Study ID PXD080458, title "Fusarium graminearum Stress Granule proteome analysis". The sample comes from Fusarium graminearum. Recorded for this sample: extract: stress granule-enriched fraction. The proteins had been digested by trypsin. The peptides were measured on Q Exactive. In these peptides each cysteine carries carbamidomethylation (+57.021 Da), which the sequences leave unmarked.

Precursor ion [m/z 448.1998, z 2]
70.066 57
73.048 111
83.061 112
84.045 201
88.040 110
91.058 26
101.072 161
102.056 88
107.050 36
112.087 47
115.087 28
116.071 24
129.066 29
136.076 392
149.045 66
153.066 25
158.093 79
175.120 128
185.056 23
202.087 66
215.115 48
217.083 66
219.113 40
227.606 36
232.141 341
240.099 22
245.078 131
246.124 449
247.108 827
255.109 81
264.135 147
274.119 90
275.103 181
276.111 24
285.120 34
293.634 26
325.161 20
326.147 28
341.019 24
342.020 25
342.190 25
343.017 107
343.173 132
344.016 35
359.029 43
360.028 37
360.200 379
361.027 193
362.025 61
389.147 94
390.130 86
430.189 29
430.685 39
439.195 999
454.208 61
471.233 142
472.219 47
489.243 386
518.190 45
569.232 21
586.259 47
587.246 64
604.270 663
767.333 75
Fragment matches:
175.12 y1
232.14 y2
360.20 y3
489.24 y4
604.27 y5
767.33 y6
158.09 y1-NH3
215.12 y2-NH3
342.19 y3-H2O
343.17 y3-NH3
471.23 y4-H2O
472.22 y4-NH3
586.26 y5-H2O
587.25 y5-NH3
293.63 y5-H2O^2+
274.12 b2-H2O
275.10 b2-NH3
389.15 b3-H2O
390.13 b3-NH3
518.19 b4-H2O
101.07 a1
264.14 a2
439.20 parent-H2O^2+
217.08 internal DE-CO
245.08 internal DE
84.05 immonium E-H2O
88.04 immonium D
102.06 immonium E
112.09 immonium R-NH3
136.08 immonium Y
Leading candidate: QYDEQGR - 99%
Modifications: none | Monoisotopic mass: 894.3832 Da | Explained intensity: 66% | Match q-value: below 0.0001 | Source protein: Uncharacterized protein (FUG_LOCUS179025, A0A2H3GVB2) | Precursor neutral mass: 894.385 Da | Residues the ladder does not order: none